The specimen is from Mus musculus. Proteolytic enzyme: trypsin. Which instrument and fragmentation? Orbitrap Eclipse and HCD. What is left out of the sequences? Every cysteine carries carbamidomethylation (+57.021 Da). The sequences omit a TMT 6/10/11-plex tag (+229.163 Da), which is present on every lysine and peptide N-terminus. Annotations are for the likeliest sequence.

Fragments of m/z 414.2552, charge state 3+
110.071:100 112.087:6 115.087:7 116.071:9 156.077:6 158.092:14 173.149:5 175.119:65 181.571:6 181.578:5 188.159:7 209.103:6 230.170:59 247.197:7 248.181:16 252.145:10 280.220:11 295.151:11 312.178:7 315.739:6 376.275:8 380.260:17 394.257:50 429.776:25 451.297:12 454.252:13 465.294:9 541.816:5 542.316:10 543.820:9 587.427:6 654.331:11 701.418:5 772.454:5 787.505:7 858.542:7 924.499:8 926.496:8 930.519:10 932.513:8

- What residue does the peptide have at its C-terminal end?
  The residue is arginine (R).

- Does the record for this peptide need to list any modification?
  Nope.

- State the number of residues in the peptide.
  The peptide is 7 residues long.

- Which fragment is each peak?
  imm(H) at 110.071, imm(R-17) at 112.087, y_1-17 at 158.092, y_1 at 175.119, int. AH at 209.103, cleaved tag at 230.170, y_2-17 at 295.151, y_2 at 312.178, b_3(2+) at 394.257, b_4(2+) at 429.776, y_4 at 454.252, b_5(2+) at 465.294, b_1 at 587.427, y_6 at 654.331, b_3 at 787.505, b_4 at 858.542

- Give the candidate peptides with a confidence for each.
  KAEAAHR (99%)

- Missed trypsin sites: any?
  1 altogether: after K1.

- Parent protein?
  Nuclear receptor corepressor 2 (Ncor2, Q9WU42), residues 237 to 243.

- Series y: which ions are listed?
  y1, y2, y4 and y6.